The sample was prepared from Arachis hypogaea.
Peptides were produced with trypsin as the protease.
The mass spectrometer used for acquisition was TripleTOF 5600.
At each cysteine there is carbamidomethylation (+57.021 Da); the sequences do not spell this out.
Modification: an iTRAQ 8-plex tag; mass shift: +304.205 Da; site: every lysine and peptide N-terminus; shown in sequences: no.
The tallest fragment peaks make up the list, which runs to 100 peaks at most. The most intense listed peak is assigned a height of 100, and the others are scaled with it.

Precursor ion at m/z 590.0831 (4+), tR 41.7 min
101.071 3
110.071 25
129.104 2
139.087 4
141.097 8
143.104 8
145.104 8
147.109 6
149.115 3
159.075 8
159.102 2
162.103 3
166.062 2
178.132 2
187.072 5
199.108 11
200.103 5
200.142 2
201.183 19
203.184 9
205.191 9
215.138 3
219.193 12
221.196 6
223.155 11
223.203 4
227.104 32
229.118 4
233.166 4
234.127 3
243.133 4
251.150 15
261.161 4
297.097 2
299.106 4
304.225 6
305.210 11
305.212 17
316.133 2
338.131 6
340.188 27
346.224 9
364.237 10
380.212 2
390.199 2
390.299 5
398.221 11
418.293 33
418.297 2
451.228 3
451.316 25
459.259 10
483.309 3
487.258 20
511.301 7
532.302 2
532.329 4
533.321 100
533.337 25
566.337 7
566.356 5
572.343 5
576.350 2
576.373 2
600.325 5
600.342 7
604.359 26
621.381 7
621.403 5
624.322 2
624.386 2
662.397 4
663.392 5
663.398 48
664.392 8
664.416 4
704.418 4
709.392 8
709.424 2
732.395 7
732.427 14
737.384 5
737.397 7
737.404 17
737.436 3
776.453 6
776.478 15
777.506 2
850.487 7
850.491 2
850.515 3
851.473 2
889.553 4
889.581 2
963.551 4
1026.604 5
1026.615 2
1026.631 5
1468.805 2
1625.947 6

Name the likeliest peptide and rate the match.
1) LDAQPELFIHIIPDK (confident)

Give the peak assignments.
{"y1": 451.316, "y2": 566.337, "y3": 663.398, "y4": 776.478, "y5": 889.553, "y6": 1026.631, "y11": 1625.947, "b1": 418.297, "b2": 533.321, "b3": 604.359, "b4": 732.427, "b10": 1468.805, "a1": 390.299, "a3": 576.373, "a4": 704.418, "int. PEL": 340.188, "int. ELF": 390.199, "int. LFIH": 511.301, "int. PELFIH": 737.397, "Imm-Q": 101.071, "Imm-H": 110.071, "whole tag": 305.212}

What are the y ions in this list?
y1, y2, y3, y4, y5, y6 and y11.